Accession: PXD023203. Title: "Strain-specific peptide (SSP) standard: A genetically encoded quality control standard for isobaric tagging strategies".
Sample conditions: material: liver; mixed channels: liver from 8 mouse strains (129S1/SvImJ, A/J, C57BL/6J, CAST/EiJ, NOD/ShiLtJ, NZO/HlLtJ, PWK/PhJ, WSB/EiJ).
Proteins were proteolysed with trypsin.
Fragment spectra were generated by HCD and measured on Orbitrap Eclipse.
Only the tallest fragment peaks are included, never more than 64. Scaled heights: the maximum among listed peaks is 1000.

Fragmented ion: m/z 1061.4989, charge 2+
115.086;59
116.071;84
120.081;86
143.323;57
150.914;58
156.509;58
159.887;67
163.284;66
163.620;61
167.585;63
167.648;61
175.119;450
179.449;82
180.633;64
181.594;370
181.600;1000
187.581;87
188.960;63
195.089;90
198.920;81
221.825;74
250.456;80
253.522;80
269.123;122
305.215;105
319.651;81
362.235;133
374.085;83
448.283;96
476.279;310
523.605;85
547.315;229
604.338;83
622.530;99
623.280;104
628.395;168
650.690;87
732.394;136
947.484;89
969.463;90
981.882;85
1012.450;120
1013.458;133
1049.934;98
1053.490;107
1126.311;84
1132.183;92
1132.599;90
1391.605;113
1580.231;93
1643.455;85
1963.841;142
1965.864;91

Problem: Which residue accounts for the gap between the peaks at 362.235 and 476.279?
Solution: The distance between the peaks is 114.044, which fits the residue mass of asparagine (N), 114.043.

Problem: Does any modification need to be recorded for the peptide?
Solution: Yes, it bears a TMTpro tag on the N-terminus.

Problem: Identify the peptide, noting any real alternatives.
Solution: [TMTpro]-GNAGQTNYGFANSTMER [99%]

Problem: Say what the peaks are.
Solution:
  175.119 y1
  623.280 y5
  1012.450 y9
  362.235 b1
  476.279 b2
  547.315 b3
  604.338 b4
  732.394 b5
  947.484 b7
  448.283 a2
  120.081 imm(F)
  305.215 tag ion
  1013.458 y9 isotope